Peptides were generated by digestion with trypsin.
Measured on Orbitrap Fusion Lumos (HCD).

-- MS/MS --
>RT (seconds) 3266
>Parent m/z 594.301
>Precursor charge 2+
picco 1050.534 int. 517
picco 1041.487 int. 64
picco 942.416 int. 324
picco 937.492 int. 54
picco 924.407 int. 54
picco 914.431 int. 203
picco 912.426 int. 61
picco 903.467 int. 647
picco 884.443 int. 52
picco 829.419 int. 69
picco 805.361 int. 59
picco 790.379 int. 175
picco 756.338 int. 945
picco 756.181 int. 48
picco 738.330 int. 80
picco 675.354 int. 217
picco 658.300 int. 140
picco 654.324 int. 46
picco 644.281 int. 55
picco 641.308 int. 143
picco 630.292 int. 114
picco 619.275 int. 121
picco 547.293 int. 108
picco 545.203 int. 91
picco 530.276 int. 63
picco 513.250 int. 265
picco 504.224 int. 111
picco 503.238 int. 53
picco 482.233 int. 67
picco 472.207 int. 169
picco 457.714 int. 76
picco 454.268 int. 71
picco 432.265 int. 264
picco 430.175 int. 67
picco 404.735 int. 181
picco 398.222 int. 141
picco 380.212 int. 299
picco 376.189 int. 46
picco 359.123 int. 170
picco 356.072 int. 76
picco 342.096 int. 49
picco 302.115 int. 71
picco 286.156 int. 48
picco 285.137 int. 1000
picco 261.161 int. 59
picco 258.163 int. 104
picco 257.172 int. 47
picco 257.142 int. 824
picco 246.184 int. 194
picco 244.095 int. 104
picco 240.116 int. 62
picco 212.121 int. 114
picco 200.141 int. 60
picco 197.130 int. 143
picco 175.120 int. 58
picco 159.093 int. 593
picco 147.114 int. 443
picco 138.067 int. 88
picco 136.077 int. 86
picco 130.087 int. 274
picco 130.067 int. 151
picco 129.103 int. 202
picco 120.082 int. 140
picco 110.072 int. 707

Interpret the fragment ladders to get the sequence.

The precursor ion at m/z 594.301 carries charge 2+, so its neutral mass is 1186.587 Da.

The y series is read from the C-terminus and starts from water plus a proton (19.018):
y1 147.114: +128.096 = K
y2 246.184: +99.070 = V
y3 432.265: +186.081 = W
y4 547.293: +115.028 = D
y5 675.354: +128.061 = Q
y6 790.379: +115.025 = D
y7 903.467: +113.088 = L/I
y8 1050.534: +147.067 = F
Spacing between the final y ion and MH+: 137.06 = H

b ions: N-terminus first, starting mass one proton (1.007):
b2 285.137: +284.130 = a gap (could be F + H, in either order)
b3 398.222: +113.085 = L/I
b4 513.250: +115.028 = D
b5 641.308: +128.058 = Q
b6 756.338: +115.030 = D
b7 942.416: +186.078 = W
b8 1041.487: +99.071 = V
Step from the final b ion to the whole peptide (MH+ - H2O): 128.10 = K

The matched sequence, HFLDQDWVK, has a theoretical mass of 1186.577 Da. These steps cannot tell L from I.

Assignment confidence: 99%
Ion assignments:
mz,ion
285.137,b2
756.338,b6
257.142,a2
110.072,H immonium
903.467,y7
159.093,W immonium
1050.534,y8
147.114,y1
942.416,b7
380.212,b3-H2O
130.087,y1-NH3
513.250,b4
432.265,y3
675.354,y5
129.103,y1-H2O
246.184,y2
790.379,y6
359.123,int DQD
472.207,int LDQD
641.308,b5
398.222,b3
120.082,F immonium
547.293,y4
258.163,int WV-CO
244.095,int DQ
545.203,int DQDW
738.330,b6-H2O
302.115,int DW
430.175,int QDW
1041.487,b8
261.161,int FL
924.407,b7-H2O
286.156,int WV
376.189,int FLD